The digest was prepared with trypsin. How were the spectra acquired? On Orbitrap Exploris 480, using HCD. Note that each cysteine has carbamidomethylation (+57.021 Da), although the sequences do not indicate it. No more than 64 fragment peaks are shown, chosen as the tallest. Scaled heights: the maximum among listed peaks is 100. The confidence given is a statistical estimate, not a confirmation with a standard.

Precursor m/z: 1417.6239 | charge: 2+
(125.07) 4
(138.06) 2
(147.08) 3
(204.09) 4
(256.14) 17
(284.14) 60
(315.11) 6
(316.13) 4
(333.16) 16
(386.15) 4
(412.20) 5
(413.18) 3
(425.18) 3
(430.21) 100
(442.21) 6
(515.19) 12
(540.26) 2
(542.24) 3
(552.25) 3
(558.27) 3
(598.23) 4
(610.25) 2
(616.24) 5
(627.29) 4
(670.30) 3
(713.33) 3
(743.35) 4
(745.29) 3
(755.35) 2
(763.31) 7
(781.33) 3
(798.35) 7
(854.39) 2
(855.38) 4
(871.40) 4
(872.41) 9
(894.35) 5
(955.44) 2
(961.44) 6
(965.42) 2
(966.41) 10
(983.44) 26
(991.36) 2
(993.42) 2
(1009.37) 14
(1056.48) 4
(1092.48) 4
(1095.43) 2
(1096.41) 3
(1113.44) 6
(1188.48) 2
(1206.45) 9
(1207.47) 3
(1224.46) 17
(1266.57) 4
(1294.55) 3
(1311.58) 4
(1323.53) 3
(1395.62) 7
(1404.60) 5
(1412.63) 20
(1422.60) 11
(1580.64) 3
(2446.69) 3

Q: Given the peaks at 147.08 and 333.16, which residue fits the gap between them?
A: A difference of 186.08 is observed; it matches tryptophan (W), residue mass 186.08.

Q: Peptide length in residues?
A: It contains 25 residues.

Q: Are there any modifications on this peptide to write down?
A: No modification to report.

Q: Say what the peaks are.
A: 147.08 (y1 +Q) | 333.16 (y2 +W) | 430.21 (y3 +P) | 558.27 (y4 +Q) | 743.35 (y6 +QG) | 871.40 (y7 +Q) | 1056.48 (y9 +GQ) | 1412.63 (y12 +PMQ) | 713.33 (b7) | 961.44 (b9 +TF) | 1092.48 (b10 +M) | 1294.55 (b12 +DS) | 1422.60 (b13 +Q) | 316.13 (y2-17) | 412.20 (y3-18) | 413.18 (y3-17) | 540.26 (y4-18) | 1395.62 (y12-17) | 1404.60 (b13-18) | 315.11 (int. PGC) | 386.15 (int. PGCA) | 442.21 (int. QGQQ) | 515.19 (int. PGCAE) | 542.24 (int. PMQGQ) | 616.24 (int. PGCAET) | 670.30 (int. PMQGQQ)

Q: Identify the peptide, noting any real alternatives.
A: VVPGCAETFMDSQPMQGQQQGQPWQ
Assignment confidence: 0.99

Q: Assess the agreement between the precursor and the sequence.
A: +2.6 ppm, based on a calculated m/z of 1417.6202.

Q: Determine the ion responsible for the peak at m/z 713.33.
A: Assignment for m/z 713.33: b7, i.e. the first 7 residues (VVPGCAE), charge 1+.

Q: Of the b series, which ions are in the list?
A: b7, b9, b10, b12 and b13.